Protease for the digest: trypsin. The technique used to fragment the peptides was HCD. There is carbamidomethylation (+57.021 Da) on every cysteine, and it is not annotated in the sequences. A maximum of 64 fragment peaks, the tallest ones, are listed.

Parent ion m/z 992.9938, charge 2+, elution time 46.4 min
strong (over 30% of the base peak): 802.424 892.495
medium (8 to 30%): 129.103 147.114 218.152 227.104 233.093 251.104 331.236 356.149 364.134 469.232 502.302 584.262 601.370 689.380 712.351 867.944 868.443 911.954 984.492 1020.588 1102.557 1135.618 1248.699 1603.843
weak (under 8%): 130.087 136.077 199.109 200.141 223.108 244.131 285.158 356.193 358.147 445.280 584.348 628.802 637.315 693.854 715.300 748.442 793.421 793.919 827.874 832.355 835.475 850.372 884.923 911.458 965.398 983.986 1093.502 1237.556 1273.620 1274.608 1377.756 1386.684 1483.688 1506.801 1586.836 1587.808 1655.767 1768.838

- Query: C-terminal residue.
  Lysine [K].

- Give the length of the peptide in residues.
  18 residues.

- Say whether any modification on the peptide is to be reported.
  No modifications to list.

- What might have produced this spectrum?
  YSMPEELDKGSFVGNIAK (0.99)

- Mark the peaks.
  - y15++, 802.424
- y9+, 892.495
- y2+, 218.152
- y5+, 502.302
- y16++ iso1, 868.443
- PEE internal, 356.149
- y10+, 1020.588
- y11+, 1135.618
- PEELD internal, 584.262
- y15+, 1603.843
- y16++, 867.944
- b2+, 251.104
- PE internal, 227.104
- precursor-H2O++ iso1, 984.492
- b3-H2O+, 364.134
- y1-H2O+, 129.103
- y12+, 1248.699
- y1+, 147.114
- y3+, 331.236
- PEEL internal, 469.232
- y6+, 601.370
- y13++, 689.380
- b2-H2O+, 233.093
- PEELDK internal, 712.351
- y17++ iso1, 911.954
- precursor-H2O++, 983.986
- y13+, 1377.756
- a2+, 223.108
- immonium Y, 136.077
- y7+, 748.442
- PE-CO internal, 199.109
- y4+, 445.280
- y15-NH3++, 793.919
- b8+, 965.398
- y1-NH3+, 130.087
- y8+, 835.475
- b15++, 827.874
- b13+, 1483.688
- y2-H2O+, 200.141
- y15-H2O++, 793.421
- y17++, 911.458
- y14+, 1506.801
- b7-H2O+, 832.355
- GNIA internal, 356.193
- DK internal, 244.131
- MPE internal, 358.147
- GNI internal, 285.158
- b9+, 1093.502
- b11+, 1237.556
- y6-NH3+, 584.348
- b7+, 850.372

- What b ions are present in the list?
  b2, b7, b8, b9, b11, b13 and b15.

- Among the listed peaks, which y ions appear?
  y1, y2, y3, y4, y5, y6, y7, y8, y9, y10, y11, y12, y13, y14, y15, y16 and y17.

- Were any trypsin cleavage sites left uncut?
  1 left uncut: after K9.

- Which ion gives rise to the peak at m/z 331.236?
  It is y3+ at m/z 331.236: the last 3 residues (IAK), charge 1+.